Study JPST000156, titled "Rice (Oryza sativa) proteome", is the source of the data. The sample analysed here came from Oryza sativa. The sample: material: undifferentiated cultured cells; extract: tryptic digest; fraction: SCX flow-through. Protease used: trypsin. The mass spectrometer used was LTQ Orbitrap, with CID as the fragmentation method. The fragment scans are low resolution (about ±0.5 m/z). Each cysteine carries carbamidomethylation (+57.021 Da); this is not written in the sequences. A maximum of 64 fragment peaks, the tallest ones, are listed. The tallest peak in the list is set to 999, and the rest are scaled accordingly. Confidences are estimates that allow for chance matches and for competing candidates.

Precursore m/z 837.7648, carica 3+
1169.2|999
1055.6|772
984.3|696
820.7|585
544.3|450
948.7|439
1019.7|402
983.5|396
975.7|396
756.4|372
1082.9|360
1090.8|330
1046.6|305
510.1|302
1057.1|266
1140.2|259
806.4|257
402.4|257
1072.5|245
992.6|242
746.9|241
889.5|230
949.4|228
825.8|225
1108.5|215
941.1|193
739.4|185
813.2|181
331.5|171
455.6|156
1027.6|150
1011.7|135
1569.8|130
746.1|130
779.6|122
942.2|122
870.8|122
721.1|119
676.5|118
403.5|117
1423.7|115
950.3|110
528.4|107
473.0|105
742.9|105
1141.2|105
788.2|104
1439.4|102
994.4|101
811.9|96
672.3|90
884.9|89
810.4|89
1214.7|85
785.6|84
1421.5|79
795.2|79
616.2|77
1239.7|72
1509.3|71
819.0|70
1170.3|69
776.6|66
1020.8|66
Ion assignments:
402.4  y4
473.0  y5 +A
544.3  y6 +A
1072.5  y12
1214.7  y14 +AA
672.3  y15^2 +Q
1569.8  y17 +QV
820.7  y18^2 +A
884.9  y19^2 +Q
992.6  y21^2 +SQ
1057.1  y22^2 +E
806.4  b16^2
984.3  b20^2
1019.7  b21^2 +A
1055.6  b22^2 +A
1090.8  b23^2 +A
1169.2  b25^2 +VG
776.6  y17-H2O^2
811.9  y18-H2O^2
1421.5  b14-H2O
746.9  b15-H2O^2
975.7  b20-H2O^2
1046.6  b22-H2O^2
785.6  y17^2 or y9
948.7  b19^2 or y20^2
983.5  y11-H2O or y21-H2O^2
ID: (+42.01)-AIATESQQAQVQAAATDAVAAAAVGR (prob. 99%)
PTMs: acetylation on the N-terminus | Chemical formula: C104H175N33O39 | Precursor error: +0.0 ppm | Bonds covered: 14 of 25 | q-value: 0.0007 | Residues the ladder does not order: A1-T4, S6-Q7, Q10-V11, A15-T16, D17-A20, V24-G25